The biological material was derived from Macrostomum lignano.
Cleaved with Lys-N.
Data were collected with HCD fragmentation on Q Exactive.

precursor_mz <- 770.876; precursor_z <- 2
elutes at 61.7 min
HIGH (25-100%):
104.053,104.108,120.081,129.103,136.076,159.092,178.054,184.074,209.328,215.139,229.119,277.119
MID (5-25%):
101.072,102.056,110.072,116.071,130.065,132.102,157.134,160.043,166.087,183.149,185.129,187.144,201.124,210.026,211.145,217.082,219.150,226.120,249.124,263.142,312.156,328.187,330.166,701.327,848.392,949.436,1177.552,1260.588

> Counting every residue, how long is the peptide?
A total of 13 residues.

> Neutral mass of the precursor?
M = (m/z − 1.00728) × 2 = 1539.737 Da.

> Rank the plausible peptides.
KVDDGWFTLDTML
P(correct): 99%
Other candidates: none in contention

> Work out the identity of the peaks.
132.102: y1 | 263.142: y2 | 701.327: b6 | 848.392: b7 | 949.436: b8 | 1177.552: b10 | 211.145: b2-NH3 | 1260.588: b11-H2O | 312.156: internal TLD-H2O | 330.166: internal TLD | 104.053: immonium M | 120.081: immonium F | 159.092: immonium W

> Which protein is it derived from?
HTH La-type RNA-binding domain-containing protein (BOX15_Mlig008702g1, A0A267F6X7), residues 43 to 55 (not unique: other genes encoding it, 2).

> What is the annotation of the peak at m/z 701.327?
The peak at m/z 701.327 is assigned to b6, which represents the first 6 residues (KVDDGW), charge 1+.